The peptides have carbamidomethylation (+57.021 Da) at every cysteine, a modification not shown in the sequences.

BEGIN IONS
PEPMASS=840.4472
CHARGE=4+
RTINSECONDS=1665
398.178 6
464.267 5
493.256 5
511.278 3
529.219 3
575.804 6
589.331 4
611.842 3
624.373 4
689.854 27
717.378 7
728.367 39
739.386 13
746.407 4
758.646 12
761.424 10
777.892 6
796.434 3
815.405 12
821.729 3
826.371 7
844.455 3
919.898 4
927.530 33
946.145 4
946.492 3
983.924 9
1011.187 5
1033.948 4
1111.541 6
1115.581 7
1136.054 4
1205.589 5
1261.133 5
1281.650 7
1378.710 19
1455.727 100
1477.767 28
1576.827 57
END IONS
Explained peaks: y5+ 589.331, y6+ +Q 717.378, y8+ +PL 927.530, y8++ 464.267, y10+ +GM 1115.581, y13+ +PNE 1455.727, y13++ 728.367, y14++ +V 777.892, y20++ 1136.054, y22++ +IH 1261.133, y27+++ 1011.187, y27++++ 758.646, b15-H2O++ 844.455, internal-PVNTVI 624.373
Leading candidate: LTIPVNTVIHPEYVEVVPNEGMPLQKDQAK
Probability correct: 90%
Modifications: none
Matched intensity: 49%
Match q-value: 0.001
Precursor neutral mass: 3357.760 Da

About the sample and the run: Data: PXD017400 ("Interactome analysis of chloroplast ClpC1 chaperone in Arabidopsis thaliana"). The sample derives from Arabidopsis thaliana. The sample: material: rosette leaf, StrepTactin affinity eluate. Protein cleavage by trypsin. MS/MS acquired on Q Exactive.